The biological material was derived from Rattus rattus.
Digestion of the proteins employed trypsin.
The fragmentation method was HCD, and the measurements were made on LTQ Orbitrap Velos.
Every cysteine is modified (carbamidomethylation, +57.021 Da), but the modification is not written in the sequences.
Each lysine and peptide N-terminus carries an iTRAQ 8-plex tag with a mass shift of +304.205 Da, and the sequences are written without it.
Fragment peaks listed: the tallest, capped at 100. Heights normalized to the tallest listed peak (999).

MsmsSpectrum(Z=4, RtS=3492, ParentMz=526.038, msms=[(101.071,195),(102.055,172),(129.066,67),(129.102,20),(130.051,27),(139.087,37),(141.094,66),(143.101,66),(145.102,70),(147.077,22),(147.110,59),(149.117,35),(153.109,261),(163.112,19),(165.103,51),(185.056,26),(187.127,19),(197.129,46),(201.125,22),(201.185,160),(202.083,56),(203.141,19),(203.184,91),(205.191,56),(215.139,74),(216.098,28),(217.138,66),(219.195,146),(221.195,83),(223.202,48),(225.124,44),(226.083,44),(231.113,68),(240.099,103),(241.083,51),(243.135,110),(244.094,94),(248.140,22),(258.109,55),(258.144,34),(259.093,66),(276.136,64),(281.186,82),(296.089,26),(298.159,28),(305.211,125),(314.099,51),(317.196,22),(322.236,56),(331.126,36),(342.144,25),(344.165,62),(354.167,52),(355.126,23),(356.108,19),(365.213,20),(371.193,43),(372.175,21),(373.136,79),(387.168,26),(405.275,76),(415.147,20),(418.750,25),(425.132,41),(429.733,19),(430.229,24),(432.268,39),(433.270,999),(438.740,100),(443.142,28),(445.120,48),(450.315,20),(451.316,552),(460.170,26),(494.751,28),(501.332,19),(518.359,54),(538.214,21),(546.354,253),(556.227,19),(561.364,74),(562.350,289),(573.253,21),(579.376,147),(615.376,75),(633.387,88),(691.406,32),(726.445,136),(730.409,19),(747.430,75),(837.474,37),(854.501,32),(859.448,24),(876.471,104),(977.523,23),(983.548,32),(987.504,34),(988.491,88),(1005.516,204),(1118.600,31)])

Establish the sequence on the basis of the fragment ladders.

From precursor m/z 526.038 and charge 4+, the neutral mass comes to 2100.123 Da.

y fragments, read from the C-terminus, starting with one water and one proton (19.018):
y1 451.316: +432.298 = K(+304.21)
y2 579.376: +128.060 = Q
y3 726.445: +147.069 = F
y4 854.501: +128.056 = Q
y5 983.548: +129.047 = E
What is left from the last y ion to MH+: 1117.58 = a gap, left open

b ladder (N-terminus first), start = proton (1.007):
b1 433.270: +432.263 = Q with the terminal +304.21
b2 546.354: +113.084 = L/I
b3 633.387: +87.033 = S
b4 747.430: +114.043 = N
b5 876.471: +129.041 = E
b6 1005.516: +129.045 = E
b7 1118.600: +113.084 = L/I

The matching sequence is QLSNEELEQFQK, which has a calculated mass of 2100.131 Da. The masses do not tell L from I, so that choice is not read from the ladders.

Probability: 99%
Peak identities: 451.316 is y1, 579.376 is y2, 726.445 is y3, 854.501 is y4, 983.548 is y5, 433.270 is b1, 546.354 is b2, 633.387 is b3, 747.430 is b4, 876.471 is b5, 1005.516 is b6, 1118.600 is b7, 561.364 is y2-H2O, 562.350 is y2-NH3, 837.474 is y4-NH3, 615.376 is b3-H2O, 730.409 is b4-NH3, 859.448 is b5-NH3, 987.504 is b6-H2O, 988.491 is b6-NH3, 405.275 is a1, 518.359 is a2, 977.523 is a6, 201.125 is internal LS, 202.083 is internal SN, 215.139 is internal EL-CO, 216.098 is internal NE-CO, 225.124 is internal EL-H2O, 226.083 is internal NE-H2O, 240.099 is internal EQ-H2O, 241.083 is internal EE-H2O, 243.135 is internal EL, 244.094 is internal NE, 248.140 is internal QF-CO, 258.109 is internal EQ, 259.093 is internal EE, 276.136 is internal QF, 331.126 is internal SNE, 354.167 is internal EEL-H2O, 355.126 is internal NEE-H2O, 371.193 is internal LEQ, 372.175 is internal EEL, 373.136 is internal NEE, 460.170 is internal SNEE, 101.071 is Q immonium, 102.055 is E immonium, 305.211 is intact tag